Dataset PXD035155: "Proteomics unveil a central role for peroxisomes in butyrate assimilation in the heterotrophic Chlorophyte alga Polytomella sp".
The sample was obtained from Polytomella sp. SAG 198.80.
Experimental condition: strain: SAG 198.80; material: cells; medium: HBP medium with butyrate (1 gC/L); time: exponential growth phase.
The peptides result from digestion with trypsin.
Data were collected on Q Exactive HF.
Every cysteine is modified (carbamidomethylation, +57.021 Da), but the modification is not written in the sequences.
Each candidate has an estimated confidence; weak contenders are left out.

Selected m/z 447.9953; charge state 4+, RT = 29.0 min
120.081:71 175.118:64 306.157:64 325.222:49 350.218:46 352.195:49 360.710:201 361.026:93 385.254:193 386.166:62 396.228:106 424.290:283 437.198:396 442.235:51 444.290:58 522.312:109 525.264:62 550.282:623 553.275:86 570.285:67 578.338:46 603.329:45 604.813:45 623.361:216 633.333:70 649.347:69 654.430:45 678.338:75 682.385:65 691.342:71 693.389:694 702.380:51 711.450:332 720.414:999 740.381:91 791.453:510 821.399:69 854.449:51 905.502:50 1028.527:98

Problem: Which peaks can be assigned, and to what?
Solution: 720.414 -> y6 | 791.453 -> y7 | 623.361 -> y5 | 360.710 -> y6++ | 385.254 -> y3 | 522.312 -> y4 | 396.228 -> y7++ | 570.285 -> b6 | 175.118 -> y1 | 386.166 -> b4 | 352.195 -> y6-NH3++

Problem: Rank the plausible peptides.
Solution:
1. AAQDIALDSLAPTHPIR	0.99

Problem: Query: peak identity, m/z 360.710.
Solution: The ion observed at m/z 360.710 is y6++. It represents the last 6 residues (PTHPIR), charge 2+.

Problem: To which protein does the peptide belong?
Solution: 14-3-3 domain-containing protein (PPAR00522_LOCUS3004, A0A7S0YEX3, Polytomella parva), residues 159 to 175.

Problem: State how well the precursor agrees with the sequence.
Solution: The theoretical m/z is 447.9955, which gives an error of -0.5 ppm.

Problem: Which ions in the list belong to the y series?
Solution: y1, y3, y4, y5, y6 and y7.